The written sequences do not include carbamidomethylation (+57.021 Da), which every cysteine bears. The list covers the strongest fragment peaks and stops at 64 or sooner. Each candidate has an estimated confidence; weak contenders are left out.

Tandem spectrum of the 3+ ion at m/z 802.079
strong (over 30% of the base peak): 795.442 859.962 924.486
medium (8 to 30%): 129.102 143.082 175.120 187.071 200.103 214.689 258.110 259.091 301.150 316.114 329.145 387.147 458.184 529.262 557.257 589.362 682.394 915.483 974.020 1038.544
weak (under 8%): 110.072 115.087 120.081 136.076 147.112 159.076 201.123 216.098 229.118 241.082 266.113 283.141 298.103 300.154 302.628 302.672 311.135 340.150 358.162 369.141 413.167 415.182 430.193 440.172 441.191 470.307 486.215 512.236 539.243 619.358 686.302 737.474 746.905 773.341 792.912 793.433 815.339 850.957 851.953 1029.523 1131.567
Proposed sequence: AAGEEVEEPEADVNARPAVPVVR (prob. 0.99)
Formula: C102H166N30O37
Theoretical neutral mass: 2403.2030 Da
Share of listed intensity explained: 83%
Cleavages seen: 13 of 22
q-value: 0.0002
Protein's organism: Brachypodium distachyon
Peak assignments: {"115.087": "a2", "143.082": "b2", "159.076": "internal-GE-28", "175.120": "y1", "187.071": "internal-GE", "200.103": "b3", "201.123": "internal-EV-28", "229.118": "internal-EV", "241.082": "internal-EE-18", "258.110": "internal-AGE", "259.091": "internal-EE", "298.103": "internal-GEE-18", "301.150": "a4", "311.135": "b4-18", "316.114": "internal-GEE", "329.145": "b4", "340.150": "internal-EEV-18", "358.162": "internal-EEV", "413.167": "internal-PEAD", "415.182": "internal-GEEV", "430.193": "a5", "440.172": "b5-18", "458.184": "b5", "470.307": "y4", "512.236": "internal-PEADV", "529.262": "a6", "539.243": "b6-18", "557.257": "b6", "589.362": "y11^2", "682.394": "y13^2", "686.302": "b7", "737.474": "y7", "746.905": "y14^2", "795.442": "y15^2", "815.339": "b8", "850.957": "y16-18^2", "859.962": "y16^2", "915.483": "y17-18^2", "924.486": "y17^2", "974.020": "y18^2", "1029.523": "y19-18^2", "1038.544": "y19^2", "1131.567": "y21^2"}

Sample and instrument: This sample is of Brachypodium distachyon origin. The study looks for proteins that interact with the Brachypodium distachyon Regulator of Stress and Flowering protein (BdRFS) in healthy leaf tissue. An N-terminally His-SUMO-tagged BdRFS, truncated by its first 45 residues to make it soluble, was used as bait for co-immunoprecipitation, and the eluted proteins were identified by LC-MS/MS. Protease used: trypsin. For these measurements the instrument was Q Exactive HF and fragmentation was done by HCD.